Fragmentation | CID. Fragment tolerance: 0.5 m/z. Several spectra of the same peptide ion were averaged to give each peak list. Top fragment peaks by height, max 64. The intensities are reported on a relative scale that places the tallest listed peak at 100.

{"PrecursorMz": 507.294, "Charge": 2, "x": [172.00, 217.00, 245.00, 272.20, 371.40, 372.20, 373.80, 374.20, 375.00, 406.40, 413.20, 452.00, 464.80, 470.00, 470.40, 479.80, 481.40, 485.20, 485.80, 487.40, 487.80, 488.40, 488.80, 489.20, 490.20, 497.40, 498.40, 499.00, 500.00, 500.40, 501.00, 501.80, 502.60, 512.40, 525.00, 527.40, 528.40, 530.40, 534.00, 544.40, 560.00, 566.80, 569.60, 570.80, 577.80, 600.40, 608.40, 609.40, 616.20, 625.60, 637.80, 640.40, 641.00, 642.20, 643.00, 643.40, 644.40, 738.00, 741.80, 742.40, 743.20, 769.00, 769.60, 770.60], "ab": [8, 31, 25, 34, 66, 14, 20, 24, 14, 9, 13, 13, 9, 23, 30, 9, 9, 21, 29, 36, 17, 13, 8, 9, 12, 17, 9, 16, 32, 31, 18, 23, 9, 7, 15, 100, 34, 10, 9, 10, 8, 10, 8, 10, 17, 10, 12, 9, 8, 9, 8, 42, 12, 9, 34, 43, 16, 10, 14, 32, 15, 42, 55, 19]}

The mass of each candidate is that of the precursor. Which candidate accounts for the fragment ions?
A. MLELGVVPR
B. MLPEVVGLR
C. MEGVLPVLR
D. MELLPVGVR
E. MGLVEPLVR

Chosen: A (MLELGVVPR). Matched b and y ions per candidate: 12 for A, 3 for B, 1 for C, 4 for D and 2 for E.

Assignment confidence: 0.99
Peak labels:
ion	m/z
y2	272.20
y3	371.40
y4	470.40
y5	527.40
y6	640.40
y7	769.60
b2	245.00
b3	374.20
b4	487.40
b5	544.40
b6	643.40
b7	742.40
a2	217.00
y3 isotope	372.20
y5 isotope	528.40
b6 isotope	644.40
y7 isotope	770.60